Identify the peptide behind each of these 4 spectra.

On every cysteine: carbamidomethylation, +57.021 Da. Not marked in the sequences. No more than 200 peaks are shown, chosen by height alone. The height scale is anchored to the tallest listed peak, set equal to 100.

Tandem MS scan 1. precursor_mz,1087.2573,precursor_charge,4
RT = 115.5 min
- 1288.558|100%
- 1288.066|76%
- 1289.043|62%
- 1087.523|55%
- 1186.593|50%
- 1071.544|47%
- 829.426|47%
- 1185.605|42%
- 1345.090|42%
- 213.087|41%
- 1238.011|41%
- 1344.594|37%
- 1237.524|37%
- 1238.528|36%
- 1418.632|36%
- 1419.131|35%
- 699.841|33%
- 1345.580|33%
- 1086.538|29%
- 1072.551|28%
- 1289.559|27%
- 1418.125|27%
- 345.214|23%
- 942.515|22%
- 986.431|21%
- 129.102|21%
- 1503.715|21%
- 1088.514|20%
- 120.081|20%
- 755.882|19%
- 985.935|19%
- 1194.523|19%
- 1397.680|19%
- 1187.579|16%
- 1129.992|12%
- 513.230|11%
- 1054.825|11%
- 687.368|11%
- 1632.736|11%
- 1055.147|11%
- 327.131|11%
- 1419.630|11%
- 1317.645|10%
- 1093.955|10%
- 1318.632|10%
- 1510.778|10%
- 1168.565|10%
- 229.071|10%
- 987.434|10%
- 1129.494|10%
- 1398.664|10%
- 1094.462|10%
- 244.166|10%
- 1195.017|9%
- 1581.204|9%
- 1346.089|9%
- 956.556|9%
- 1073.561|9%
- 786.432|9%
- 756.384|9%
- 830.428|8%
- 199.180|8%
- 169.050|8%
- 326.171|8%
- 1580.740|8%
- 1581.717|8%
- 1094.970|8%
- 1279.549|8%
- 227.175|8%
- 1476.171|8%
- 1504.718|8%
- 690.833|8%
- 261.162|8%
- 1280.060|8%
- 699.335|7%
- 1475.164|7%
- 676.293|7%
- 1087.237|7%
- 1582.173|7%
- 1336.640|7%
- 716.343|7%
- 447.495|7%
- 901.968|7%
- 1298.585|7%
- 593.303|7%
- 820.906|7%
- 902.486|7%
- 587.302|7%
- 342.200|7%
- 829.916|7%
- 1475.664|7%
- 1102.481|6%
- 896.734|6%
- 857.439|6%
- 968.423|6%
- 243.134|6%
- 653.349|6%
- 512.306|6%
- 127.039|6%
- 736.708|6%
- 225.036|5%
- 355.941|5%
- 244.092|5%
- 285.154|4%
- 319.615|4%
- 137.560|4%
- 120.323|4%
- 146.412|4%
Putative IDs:
  KLSEEEILENPDLFLTSEATDYGRQLHDDYFYHDEL isolated at M+1 - 90%
Explained intensity: 59%
Measured neutral mass: 4345.000 Da (M+1 peak)
Order not shown by the fragments: K1-E5, P11-D12, S17-E18, T20-D21, Y22-F31, H33-L36
Annotated peaks: 120.081 = immonium F | 199.180 = IL-CO internal | 213.087 = PD internal | 227.175 = IL internal | 243.134 = y2-H2O | 244.092 = EN internal | 261.162 = LF internal | 285.154 = b5-H2O 2+ | 326.171 = PDL internal | 327.131 = NPD internal | 513.230 = y4 | 587.302 = b5 | 593.303 = b10 2+ | 676.293 = y5 | 687.368 = PDLFLT internal | 690.833 = b12-NH3 2+ | 699.335 = b12 2+ | 699.841 = b12 2+ M+1 | 716.343 = b6 | 755.882 = b13 2+ | 756.384 = b13 2+ M+1 | 820.906 = b14-NH3 2+ | 829.426 = b7 | 830.428 = b7 M+1 | 896.734 = y22 3+ | 942.515 = b8 | 968.423 = y7-H2O | 985.935 = y15 2+ | 986.431 = y15 2+ M+1 | 1071.544 = b9 | 1072.551 = b9 M+1 | 1073.561 = b9 M+2 | 1093.955 = y17 2+ | 1094.462 = y17 2+ M+1 | 1094.970 = y17 2+ M+2 | 1129.494 = y18 2+ | 1129.992 = y18 2+ M+1 | 1168.565 = b10-NH3 | 1185.605 = b10 | 1237.524 = y20 2+ | 1279.549 = y21-NH3 2+ | 1280.060 = y21-NH3 2+ M+1 | 1288.066 = y21 2+ | 1288.558 = y21 2+ M+1 | 1344.594 = y22 2+ | 1345.090 = y22 2+ M+1 | 1345.580 = y22 2+ M+2 | 1346.089 = y22 2+ M+3 | 1397.680 = b12 | 1418.125 = y23 2+ | 1418.632 = y23 2+ M+1 | 1419.131 = y23 2+ M+2 | 1419.630 = y23 2+ M+3 | 1510.778 = b13

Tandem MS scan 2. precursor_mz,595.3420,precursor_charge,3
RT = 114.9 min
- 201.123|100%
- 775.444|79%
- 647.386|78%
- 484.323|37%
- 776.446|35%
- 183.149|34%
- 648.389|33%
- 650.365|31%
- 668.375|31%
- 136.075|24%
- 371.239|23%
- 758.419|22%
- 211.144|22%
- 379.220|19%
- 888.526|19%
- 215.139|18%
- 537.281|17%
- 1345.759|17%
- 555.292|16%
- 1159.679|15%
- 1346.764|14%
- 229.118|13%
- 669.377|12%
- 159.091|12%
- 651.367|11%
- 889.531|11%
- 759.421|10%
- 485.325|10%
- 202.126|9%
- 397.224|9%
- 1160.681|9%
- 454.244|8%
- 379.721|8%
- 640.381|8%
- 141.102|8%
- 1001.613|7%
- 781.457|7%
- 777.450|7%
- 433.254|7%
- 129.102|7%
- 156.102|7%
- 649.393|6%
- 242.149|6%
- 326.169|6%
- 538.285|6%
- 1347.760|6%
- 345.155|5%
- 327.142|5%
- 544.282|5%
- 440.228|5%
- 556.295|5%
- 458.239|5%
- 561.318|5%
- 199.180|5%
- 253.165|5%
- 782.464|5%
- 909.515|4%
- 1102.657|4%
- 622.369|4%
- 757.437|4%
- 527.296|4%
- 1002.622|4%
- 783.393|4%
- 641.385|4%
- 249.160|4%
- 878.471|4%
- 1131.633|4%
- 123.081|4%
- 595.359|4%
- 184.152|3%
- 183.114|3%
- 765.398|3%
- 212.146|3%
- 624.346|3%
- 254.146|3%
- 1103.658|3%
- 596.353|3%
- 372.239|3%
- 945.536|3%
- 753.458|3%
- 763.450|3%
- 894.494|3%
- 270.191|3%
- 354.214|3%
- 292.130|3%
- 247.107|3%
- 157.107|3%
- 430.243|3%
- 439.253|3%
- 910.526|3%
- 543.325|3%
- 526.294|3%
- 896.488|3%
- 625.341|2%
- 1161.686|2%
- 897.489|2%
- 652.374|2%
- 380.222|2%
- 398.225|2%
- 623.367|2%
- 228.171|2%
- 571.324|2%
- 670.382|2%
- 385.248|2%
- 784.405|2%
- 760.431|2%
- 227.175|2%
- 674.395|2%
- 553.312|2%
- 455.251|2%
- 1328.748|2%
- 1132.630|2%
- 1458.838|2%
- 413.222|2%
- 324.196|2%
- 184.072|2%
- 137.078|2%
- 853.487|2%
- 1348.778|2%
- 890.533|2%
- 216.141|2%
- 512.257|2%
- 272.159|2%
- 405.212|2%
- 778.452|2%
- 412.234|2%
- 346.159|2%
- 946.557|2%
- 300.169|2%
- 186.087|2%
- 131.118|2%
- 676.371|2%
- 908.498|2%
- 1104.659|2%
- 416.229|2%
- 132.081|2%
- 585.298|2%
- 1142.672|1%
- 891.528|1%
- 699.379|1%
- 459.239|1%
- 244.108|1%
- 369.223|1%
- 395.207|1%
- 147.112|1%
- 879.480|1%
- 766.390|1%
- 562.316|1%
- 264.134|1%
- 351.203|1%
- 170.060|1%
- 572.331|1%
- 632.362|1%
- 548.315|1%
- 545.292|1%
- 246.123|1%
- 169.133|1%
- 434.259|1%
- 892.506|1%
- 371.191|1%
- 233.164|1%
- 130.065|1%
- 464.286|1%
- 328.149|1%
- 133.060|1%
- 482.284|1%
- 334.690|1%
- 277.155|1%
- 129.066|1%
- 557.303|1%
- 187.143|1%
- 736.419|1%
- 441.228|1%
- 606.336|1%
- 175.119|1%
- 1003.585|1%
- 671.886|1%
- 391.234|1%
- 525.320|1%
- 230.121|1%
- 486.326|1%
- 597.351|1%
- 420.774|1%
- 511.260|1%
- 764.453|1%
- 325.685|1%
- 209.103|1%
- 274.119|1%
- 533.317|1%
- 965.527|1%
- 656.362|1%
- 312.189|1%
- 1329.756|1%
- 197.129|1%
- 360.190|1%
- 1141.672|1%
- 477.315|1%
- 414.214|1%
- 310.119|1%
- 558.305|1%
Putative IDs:
  DIPIWGTLIQYIRPV - 99%
Explained intensity: 74%
Measured neutral mass: 1783.004 Da
Order not shown by the fragments: D1-I2, P14-V15
Annotated peaks: 136.075 = immonium Y | 137.078 = immonium Y M+1 | 159.091 = immonium W | 183.149 = IP-CO internal | 184.152 = IP-CO internal M+1 | 197.129 = y2-H2O | 199.180 = LI-CO internal | 201.123 = a2 | 202.126 = a2 M+1 | 211.144 = IP internal | 212.146 = IP internal M+1 | 215.139 = y2 | 216.141 = y2 M+1 | 227.175 = LI internal | 229.118 = b2 | 230.121 = b2 M+1 | 242.149 = IQ internal | 244.108 = WG internal | 249.160 = YI-CO internal | 264.134 = QY-CO internal | 270.191 = IR internal | 272.159 = GTL internal | 277.155 = YI internal | 292.130 = QY internal | 300.169 = IW internal | 324.196 = y5 2+ | 326.169 = b3 | 327.142 = WGT-H2O internal | 328.149 = WGT-H2O internal M+1 | 345.155 = WGT internal | 346.159 = WGT internal M+1 | 354.214 = y3-NH3 | 371.239 = y3 | 372.239 = y3 M+1 | 397.224 = PIW internal | 398.225 = PIW internal M+1 | 405.212 = IQY internal | 433.254 = YIR internal | 434.259 = YIR internal M+1 | 439.253 = b4 | 454.244 = PIWG internal | 455.251 = PIWG internal M+1 | 458.239 = IWGT internal | 459.239 = IWGT internal M+1 | 484.323 = y4 | 485.325 = y4 M+1 | 486.326 = y4 M+2 | 543.325 = y9-NH3 2+ | 555.292 = PIWGT internal | 556.295 = PIWGT internal M+1 | 557.303 = PIWGT internal M+2 | 647.386 = y5 | 648.389 = y5 M+1 | 649.393 = y5 M+2 | 668.375 = PIWGTL internal | 669.377 = PIWGTL internal M+1 | 670.382 = PIWGTL internal M+2 | 758.419 = y6-NH3 | 759.421 = y6-NH3 M+1 | 760.431 = y6-NH3 M+2 | 765.398 = b7-H2O | 775.444 = y6 | 776.446 = y6 M+1 | 777.450 = y6 M+2 | 778.452 = y6 M+3 | 878.471 = b8-H2O | 879.480 = b8-H2O M+1 | 888.526 = y7 | 889.531 = y7 M+1 | 890.533 = y7 M+2 | 892.506 = p 2+ | 896.488 = b8 | 897.489 = b8 M+1 | 1001.613 = y8 | 1002.622 = y8 M+1 | 1102.657 = y9 | 1103.658 = y9 M+1 | 1104.659 = y9 M+2 | 1141.672 = y10-H2O | 1159.679 = y10 | 1160.681 = y10 M+1 | 1161.686 = y10 M+2 | 1345.759 = y11 | 1346.764 = y11 M+1 | 1347.760 = y11 M+2 | 1458.838 = y12

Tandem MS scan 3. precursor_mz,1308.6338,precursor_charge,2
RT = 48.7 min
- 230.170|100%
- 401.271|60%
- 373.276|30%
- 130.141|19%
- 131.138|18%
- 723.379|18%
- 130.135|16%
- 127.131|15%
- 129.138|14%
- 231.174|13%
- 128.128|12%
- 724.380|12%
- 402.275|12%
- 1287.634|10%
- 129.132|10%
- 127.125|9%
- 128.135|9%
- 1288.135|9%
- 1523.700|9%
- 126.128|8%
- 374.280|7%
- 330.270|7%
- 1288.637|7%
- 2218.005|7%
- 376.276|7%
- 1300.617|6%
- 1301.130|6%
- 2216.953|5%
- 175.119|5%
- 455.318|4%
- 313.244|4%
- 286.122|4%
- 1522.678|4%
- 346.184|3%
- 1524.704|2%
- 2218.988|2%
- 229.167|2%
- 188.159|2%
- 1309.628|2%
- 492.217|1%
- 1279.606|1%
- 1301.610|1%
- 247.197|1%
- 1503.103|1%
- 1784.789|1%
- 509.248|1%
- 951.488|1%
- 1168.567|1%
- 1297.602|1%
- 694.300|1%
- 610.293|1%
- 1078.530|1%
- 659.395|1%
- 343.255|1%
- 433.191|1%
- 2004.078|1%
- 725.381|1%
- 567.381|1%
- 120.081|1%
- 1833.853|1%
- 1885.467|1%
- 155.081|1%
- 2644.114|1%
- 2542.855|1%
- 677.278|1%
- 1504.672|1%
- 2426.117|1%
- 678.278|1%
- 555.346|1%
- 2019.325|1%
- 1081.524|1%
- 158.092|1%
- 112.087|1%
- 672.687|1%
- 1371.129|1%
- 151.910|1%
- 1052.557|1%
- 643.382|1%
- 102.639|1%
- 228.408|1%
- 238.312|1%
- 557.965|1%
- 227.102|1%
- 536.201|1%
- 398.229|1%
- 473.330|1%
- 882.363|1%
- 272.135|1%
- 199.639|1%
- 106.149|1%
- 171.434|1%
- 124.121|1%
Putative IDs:
  [+43.0058]-TKKPGMFFNPEESELDLTYGNR - 90%
Explained intensity: 9%
Measured neutral mass: 2615.253 Da
Order not shown by the fragments: T1-E14, L15-D16, G20-N21
Annotated peaks: 112.087 = immonium R-NH3 | 120.081 = immonium F | 158.092 = y1-NH3 | 175.119 = y1 | 272.135 = y2-NH3 | 346.184 = y3 | 492.217 = y4-NH3 | 509.248 = y4 | 610.293 = y5 | 723.379 = y6 | 724.380 = y6 M+1 | 725.381 = y6 M+2 | 951.488 = y8

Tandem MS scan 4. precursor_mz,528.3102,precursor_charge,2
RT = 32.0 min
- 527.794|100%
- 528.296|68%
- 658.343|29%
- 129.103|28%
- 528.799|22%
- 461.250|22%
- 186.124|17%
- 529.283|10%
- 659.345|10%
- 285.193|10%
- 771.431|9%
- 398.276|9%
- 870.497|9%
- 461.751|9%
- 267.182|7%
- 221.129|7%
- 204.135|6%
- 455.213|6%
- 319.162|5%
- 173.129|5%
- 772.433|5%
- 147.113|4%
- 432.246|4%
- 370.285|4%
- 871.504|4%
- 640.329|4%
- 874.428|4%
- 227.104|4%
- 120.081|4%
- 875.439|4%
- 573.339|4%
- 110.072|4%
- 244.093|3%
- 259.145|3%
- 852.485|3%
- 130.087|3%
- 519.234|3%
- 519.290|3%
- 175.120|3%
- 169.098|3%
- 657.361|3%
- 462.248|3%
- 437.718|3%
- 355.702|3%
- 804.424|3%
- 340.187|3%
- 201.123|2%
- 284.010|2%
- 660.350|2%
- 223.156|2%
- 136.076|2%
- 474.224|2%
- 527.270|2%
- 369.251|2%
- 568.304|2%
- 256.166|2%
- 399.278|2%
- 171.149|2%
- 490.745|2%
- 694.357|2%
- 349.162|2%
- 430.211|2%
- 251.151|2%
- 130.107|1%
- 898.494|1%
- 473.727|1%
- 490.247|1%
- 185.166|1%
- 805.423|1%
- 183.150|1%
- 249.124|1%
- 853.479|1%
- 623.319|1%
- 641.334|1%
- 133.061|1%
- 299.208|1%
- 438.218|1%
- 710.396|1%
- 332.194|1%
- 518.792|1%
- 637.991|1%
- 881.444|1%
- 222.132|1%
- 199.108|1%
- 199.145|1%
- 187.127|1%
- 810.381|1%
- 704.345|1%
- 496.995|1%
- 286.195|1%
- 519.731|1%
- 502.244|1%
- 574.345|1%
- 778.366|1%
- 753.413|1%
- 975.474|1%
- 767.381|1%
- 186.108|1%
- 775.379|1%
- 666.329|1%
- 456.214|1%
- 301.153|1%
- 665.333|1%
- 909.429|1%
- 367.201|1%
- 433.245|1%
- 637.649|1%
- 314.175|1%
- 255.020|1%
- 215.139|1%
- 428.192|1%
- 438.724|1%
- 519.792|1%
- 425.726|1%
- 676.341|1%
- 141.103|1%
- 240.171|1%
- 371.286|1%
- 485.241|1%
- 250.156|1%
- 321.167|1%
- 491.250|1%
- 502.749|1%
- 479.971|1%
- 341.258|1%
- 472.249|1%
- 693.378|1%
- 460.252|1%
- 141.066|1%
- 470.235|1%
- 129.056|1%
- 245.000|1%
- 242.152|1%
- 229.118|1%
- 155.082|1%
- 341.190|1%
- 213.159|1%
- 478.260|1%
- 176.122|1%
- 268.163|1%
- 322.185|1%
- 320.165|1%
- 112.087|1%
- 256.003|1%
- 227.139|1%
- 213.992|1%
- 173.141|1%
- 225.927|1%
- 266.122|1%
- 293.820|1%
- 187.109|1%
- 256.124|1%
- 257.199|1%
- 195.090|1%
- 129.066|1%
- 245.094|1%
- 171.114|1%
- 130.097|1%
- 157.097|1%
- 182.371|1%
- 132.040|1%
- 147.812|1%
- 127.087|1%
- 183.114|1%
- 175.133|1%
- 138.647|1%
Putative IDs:
  GKVIPELN[+0.9840]GK - 99%
Explained intensity: 35%
Measured neutral mass: 1054.606 Da
Order not shown by the fragments: G1-K2, P5-E6
Annotated peaks: 129.103 = y1-H2O | 130.087 = y1-NH3 | 130.107 = y1-H2O M+1 | 147.113 = y1 | 169.098 = b2-NH3 | 185.166 = VI-CO internal | 186.124 = b2 | 187.109 = y2-NH3 | 187.127 = b2 M+1 | 199.108 = PE-CO internal | 201.123 = LN[+0.9840]-CO internal | 204.135 = y2 | 213.159 = VI internal | 227.104 = PE internal | 229.118 = LN[+0.9840] internal | 257.199 = a3 | 267.182 = b3-H2O | 268.163 = b3-NH3 | 285.193 = b3 | 286.195 = b3 M+1 | 301.153 = y3-H2O | 319.162 = y3 | 320.165 = y3 M+1 | 340.187 = IPE internal | 341.190 = IPE internal M+1 | 341.258 = KVI internal | 370.285 = a4 | 371.286 = a4 M+1 | 398.276 = b4 | 399.278 = b4 M+1 | 432.246 = y4 | 433.245 = y4 M+1 | 455.213 = PELN[+0.9840] internal | 456.214 = PELN[+0.9840] internal M+1 | 640.329 = y6-H2O | 641.334 = y6-H2O M+1 | 658.343 = y6 | 659.345 = y6 M+1 | 660.350 = y6 M+2 | 753.413 = y7-H2O | 771.431 = y7 | 772.433 = y7 M+1 | 852.485 = b8 | 870.497 = y8 | 871.504 = y8 M+1

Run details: The sample analysed here came from Homo sapiens. Method used for fragmentation: HCD.